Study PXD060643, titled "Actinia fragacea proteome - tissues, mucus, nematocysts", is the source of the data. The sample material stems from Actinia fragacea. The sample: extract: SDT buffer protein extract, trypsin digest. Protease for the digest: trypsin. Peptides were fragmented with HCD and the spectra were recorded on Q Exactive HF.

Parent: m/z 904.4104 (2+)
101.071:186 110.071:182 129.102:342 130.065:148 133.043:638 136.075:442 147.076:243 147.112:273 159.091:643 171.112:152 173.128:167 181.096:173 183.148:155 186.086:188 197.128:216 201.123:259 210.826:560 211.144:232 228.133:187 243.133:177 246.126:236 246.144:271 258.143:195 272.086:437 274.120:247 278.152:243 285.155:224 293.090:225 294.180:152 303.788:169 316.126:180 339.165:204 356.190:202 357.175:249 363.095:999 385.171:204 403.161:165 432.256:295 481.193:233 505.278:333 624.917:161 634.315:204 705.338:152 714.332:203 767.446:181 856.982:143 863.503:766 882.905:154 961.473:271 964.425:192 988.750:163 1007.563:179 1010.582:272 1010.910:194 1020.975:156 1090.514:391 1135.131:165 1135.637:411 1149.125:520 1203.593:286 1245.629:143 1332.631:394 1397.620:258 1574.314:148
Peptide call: SDC[Carbamidomethyl]IELENNVENLMK
Probability: 99%
PTMs: carbamidomethylation on C3 | Calculated monoisotopic mass: 1806.8128 Da | Intensity explained: 26% | Backbone bonds with an ion: 9 of 14 | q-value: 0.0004 | From protein: Myosin heavy chain, striated muscle-like isoform X1 (LOC116299520, A0A6P8IE54) | Residues: 1610-1624
Ions assigned: 129.102 (y1-H2O) | 133.043 (imm. C(cam)) | 147.112 (y1) | 278.152 (y2) | 363.095 (b3) | 505.278 (y4) | 634.315 (y5) | 961.473 (y8) | 1090.514 (y9) | 1203.593 (y10) | 1332.631 (y11)